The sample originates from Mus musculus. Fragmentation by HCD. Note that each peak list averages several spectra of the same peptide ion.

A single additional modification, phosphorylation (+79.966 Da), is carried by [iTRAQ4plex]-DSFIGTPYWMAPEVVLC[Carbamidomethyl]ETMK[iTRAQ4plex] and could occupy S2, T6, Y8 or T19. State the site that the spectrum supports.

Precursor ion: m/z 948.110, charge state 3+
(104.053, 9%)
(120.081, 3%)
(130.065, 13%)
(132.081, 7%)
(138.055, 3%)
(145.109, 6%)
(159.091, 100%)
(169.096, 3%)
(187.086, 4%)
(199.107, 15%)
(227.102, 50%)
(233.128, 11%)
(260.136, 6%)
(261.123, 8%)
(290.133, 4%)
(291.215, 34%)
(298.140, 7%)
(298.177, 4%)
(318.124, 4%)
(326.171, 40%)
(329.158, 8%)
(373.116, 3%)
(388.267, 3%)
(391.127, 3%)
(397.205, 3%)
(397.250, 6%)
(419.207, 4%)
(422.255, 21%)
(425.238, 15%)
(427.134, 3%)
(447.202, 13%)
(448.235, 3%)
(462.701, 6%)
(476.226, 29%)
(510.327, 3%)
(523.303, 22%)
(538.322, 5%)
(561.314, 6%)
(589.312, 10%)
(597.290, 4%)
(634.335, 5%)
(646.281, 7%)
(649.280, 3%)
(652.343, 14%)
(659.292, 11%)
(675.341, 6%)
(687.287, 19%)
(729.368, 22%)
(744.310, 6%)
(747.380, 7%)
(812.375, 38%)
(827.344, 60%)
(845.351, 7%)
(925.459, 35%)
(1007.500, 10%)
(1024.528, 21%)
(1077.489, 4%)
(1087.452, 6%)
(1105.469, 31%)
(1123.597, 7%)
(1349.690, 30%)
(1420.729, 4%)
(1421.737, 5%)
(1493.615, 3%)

S2 fits b(2) at 427.134, b(4) at 687.287 and b(5) at 744.310; the alternative, T6, fails to. A fit to b(4) at 687.287, b(5) at 744.310 and b(6) at 845.351 is obtained with S2 and not with Y8. S2 fits y(5) at 812.375, y(6) at 925.459 and b(8) at 1105.469; the alternative, T19, fails to. The modification is placed on S2, which gives [iTRAQ4plex]-DS[Phospho]FIGTPYWMAPEVVLC[Carbamidomethyl]ETMK[iTRAQ4plex].

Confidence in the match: secure, 99%
Fragment assignments: {"291.22": "y(1) +K[iTRAQ4plex]", "422.26": "y(2) +M", "523.30": "y(3) +T", "652.34": "y(4) +E", "812.38": "y(5) +C[Carbamidomethyl]", "925.46": "y(6) +L", "1024.53": "y(7) +V", "1123.60": "y(8) +V", "1349.69": "y(10) +PE", "1420.73": "y(11) +A", "260.14": "b(1) +[iTRAQ4plex]-D", "427.13": "b(2) +S[Phospho]", "687.29": "b(4) +FI", "744.31": "b(5) +G", "845.35": "b(6) +T", "1105.47": "b(8) +PY", "1493.62": "b(11) +WMA", "634.34": "y(4)-H2O", "329.16": "b(2)-H3PO4", "476.23": "b(3)-H3PO4", "589.31": "b(4)-H3PO4", "747.38": "b(6)-H3PO4", "827.34": "b(6)-H2O", "1007.50": "b(8)-H3PO4", "1087.45": "b(8)-H2O", "659.29": "a(4)", "1077.49": "a(8)", "169.10": "internal AP", "199.11": "internal TP", "227.10": "internal PE", "233.13": "internal PY-CO", "261.12": "internal PY", "290.13": "internal WM-CO", "298.14": "internal APE", "318.12": "internal WM", "326.17": "internal PEV", "373.12": "internal C[Carbamidomethyl]ET-H2O", "391.13": "internal C[Carbamidomethyl]ET", "397.21": "internal APEV", "425.24": "internal PEVV", "447.20": "internal PYW", "538.32": "internal PEVVL", "649.28": "internal PYWMA", "104.05": "Imm-M", "120.08": "Imm-F", "159.09": "Imm-W", "145.11": "tag ion", "1421.74": "y(11) isotope"}